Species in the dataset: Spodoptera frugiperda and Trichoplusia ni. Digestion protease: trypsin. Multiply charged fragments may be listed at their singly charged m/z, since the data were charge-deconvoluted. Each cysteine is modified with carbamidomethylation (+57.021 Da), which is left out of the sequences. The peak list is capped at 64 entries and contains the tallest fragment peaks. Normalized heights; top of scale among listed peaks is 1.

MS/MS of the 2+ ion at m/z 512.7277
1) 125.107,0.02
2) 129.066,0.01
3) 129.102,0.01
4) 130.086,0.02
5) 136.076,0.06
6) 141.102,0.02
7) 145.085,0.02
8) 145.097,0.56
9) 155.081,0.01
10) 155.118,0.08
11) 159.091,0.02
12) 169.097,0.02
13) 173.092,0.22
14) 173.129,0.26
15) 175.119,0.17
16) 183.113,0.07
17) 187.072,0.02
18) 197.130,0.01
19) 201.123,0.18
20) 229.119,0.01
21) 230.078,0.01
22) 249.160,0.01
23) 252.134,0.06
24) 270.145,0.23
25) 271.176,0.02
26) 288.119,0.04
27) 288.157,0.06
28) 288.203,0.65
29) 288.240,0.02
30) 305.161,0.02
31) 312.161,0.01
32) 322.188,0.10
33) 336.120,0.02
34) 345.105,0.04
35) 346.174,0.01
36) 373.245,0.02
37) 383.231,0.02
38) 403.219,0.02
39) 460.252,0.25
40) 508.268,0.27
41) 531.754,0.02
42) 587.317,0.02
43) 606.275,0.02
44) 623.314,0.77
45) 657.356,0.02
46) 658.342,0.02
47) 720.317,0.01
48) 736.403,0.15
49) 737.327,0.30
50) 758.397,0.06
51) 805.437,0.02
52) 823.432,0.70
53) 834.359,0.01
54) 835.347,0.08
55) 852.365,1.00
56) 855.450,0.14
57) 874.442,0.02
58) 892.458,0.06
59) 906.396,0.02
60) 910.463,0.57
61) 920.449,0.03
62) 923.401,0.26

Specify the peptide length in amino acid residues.
Residue count: 8.

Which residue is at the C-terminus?
Arginine (R).

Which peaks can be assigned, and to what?
852.365 y6, 145.097 a2, 508.268 y3, 923.401 y7, 173.092 b2, 175.119 y1, 322.188 y2, 288.119 b3, 345.105 DND internal, 159.091 imm W, 305.161 y2-NH3, 720.317 y5-NH3, 834.359 y6-H2O, 155.081 b2-H2O

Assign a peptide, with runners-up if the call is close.
TADNDWFR [near certain]